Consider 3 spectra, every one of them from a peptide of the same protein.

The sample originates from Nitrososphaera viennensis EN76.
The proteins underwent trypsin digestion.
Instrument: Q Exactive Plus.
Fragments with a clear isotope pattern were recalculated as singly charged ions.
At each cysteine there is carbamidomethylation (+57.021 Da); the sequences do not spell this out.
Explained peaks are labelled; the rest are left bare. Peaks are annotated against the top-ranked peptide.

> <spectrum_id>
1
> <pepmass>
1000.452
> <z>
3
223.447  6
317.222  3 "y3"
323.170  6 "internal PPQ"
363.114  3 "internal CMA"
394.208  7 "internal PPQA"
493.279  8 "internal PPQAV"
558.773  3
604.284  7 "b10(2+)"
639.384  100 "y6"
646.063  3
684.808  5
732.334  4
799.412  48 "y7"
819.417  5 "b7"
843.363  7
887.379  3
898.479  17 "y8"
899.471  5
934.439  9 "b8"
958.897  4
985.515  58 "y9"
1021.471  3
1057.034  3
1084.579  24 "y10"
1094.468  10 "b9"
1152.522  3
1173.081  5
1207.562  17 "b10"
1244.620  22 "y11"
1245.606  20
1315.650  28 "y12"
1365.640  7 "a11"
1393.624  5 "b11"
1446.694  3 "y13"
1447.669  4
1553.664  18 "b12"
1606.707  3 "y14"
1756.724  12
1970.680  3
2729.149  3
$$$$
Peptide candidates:
1. ADPIREHDCIWCMACVSVCPPQAVK: very strong

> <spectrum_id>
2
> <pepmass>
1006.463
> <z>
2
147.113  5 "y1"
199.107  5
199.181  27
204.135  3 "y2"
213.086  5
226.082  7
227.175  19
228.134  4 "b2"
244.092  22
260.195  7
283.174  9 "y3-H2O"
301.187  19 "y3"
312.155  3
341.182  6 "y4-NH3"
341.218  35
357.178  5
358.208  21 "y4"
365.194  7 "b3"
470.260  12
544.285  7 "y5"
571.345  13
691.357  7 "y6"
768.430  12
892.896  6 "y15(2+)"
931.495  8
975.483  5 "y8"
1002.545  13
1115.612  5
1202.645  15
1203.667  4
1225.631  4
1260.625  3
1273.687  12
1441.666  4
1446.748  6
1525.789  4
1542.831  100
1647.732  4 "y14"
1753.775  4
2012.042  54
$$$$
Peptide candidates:
1. INHSDGEHFHFFWGPGK: very strong

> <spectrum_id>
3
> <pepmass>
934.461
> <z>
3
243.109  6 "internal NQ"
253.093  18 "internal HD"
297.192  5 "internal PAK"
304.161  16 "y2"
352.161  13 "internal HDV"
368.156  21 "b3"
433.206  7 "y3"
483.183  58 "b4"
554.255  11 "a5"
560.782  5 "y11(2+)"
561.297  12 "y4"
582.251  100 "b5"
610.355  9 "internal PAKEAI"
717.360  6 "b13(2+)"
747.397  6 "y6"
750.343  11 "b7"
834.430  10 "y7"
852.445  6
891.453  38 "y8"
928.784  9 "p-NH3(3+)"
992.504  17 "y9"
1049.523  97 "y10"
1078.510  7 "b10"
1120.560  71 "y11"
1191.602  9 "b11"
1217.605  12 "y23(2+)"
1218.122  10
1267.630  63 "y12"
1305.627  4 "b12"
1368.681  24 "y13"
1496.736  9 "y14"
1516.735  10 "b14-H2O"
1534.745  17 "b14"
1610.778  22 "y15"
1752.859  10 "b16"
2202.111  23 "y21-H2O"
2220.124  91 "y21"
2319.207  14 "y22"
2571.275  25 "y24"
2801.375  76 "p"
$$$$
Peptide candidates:
1. TEHDVPAKEAINQTFAGTGSSVKEER: very strong

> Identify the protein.
Putative 4Fe-4S ferredoxin iron-sulfur binding domain protein (NVIE_023810, A0A060HU55).

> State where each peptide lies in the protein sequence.
INHSDGEHFHFFWGPGK (17-33), TEHDVPAKEAINQTFAGTGSSVKEER (91-116), ADPIREHDCIWCMACVSVCPPQAVK (123-147).

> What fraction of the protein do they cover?
Of the 178 residues in the protein, the peptides cover 68, or 38%.